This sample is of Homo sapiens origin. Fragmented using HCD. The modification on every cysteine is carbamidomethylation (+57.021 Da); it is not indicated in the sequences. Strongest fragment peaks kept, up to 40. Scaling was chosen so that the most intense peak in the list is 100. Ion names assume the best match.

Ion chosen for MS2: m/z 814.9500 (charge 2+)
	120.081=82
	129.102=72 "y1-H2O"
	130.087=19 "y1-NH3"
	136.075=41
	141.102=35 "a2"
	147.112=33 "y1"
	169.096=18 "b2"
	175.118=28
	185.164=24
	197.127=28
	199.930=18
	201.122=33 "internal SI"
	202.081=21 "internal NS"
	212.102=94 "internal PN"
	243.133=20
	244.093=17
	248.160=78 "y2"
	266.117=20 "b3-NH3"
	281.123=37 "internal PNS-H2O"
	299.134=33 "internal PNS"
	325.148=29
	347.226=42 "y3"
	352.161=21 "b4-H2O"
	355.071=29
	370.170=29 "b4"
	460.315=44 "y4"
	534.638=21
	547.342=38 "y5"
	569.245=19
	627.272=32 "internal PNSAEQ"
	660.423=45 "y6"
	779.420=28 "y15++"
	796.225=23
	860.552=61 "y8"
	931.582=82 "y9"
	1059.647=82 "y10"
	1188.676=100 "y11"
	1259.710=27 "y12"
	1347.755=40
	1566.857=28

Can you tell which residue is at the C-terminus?
Lysine, i.e. K.

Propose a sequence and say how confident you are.
APNSAEQASILSLVTK, good, 90%

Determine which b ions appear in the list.
b2 and b4.

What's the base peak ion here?
The ion y11 gives the peak at m/z 1188.676; it corresponds to the last 11 residues (EQASILSLVTK), charge 1+.